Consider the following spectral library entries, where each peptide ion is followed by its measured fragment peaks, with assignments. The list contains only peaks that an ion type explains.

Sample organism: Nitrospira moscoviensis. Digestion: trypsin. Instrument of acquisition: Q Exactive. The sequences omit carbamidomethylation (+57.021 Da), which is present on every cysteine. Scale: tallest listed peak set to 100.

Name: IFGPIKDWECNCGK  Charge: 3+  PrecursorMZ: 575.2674
120.08	100	immonium F
127.09	42	int. GP-28
129.10	59	y1-18
130.09	7	y1-17
133.04	5	immonium C(cam)
147.11	8	y1
155.08	74	int. GP
159.09	5	immonium W
177.10	3	int. FG-28
183.15	28	int. PI-28
186.12	4	y2-18
204.13	20	y2
205.10	4	int. FG
211.14	6	int. PI
233.16	78	a2
244.13	3	int. KD
261.16	15	b2
268.16	11	int. GPI
275.08	6	int. CN
302.11	3	int. DW
302.15	8	int. FGP
318.18	3	b3
339.24	4	int. PIK
364.16	22	y3
387.24	10	a4
396.26	4	int. GPIK
415.23	3	b4
431.16	4	int. DWE
454.26	3	int. PIKD
461.18	4	y4-17
469.54	4	y11^3
478.21	10	y4
559.25	3	int. KDWE
590.23	3	y9-17^2
598.74	16	y9^2
621.21	6	y5-17
638.24	23	y5
703.81	8	y11^2
723.81	5	y12-17^2
732.32	24	y12^2
749.26	5	y6-18
767.28	16	y6
805.85	9	y13^2
953.35	21	y7
1051.36	5	y8-17
1068.38	40	y8
1196.48	23	y9
1309.56	7	y10
P(correct): 99%